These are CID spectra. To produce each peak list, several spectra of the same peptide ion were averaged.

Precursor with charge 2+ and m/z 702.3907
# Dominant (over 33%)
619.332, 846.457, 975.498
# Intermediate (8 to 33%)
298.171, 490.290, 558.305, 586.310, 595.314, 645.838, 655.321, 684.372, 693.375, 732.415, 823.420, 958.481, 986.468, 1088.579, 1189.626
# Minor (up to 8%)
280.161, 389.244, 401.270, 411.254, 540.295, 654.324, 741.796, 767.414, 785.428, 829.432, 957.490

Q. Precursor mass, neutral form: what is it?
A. By the relation M = (m/z − 1.00728) × 2, M is 1402.767 Da.

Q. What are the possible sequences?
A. {"LTTIENIETLTR": "99%"}

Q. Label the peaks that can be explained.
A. b3-H2O (298.171); y3 (389.244); b4-H2O (411.254); y4 (490.290); b5-H2O (540.295); b5 (558.305); y10-H2O++ (586.310); y10++ (595.314); y5 (619.332); y11++ (645.838); b6-NH3 (655.321); precursor-H2O++ (693.375); y6 (732.415); b7-H2O (767.414); b7 (785.428); y7-NH3 (829.432); y7 (846.457); y8-H2O (957.490); y8-H2O isotope (958.481); y8 (975.498); y9 (1088.579); y10 (1189.626)

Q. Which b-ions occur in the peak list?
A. b5 and b7.